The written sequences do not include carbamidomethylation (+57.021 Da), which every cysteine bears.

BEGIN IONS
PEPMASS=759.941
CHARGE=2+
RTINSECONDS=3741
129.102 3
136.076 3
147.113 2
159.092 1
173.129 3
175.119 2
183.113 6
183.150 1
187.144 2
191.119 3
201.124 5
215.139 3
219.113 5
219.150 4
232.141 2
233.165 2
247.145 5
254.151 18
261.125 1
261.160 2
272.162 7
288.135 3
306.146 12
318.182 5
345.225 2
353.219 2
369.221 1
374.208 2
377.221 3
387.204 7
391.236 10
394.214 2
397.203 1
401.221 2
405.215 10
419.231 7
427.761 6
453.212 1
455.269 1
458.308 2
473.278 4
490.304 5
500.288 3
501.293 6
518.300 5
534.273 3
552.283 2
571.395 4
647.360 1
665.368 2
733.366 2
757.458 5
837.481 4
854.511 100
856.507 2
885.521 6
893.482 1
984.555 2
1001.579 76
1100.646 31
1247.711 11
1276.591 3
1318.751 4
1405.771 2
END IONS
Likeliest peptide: no confident match
Neutral mass: 1517.867 Da

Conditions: Sample species: Homo sapiens. Sample details: strain: HEK-293T; material: cells; genotype: Flag-CDK4 overexpression; treatment: anti-Flag immunoprecipitation; time: 48 h after transfection; extract: Flag M2-agarose pull-down, SDS-PAGE. Protease: trypsin. MS/MS on Orbitrap Fusion Lumos, fragmentation by HCD.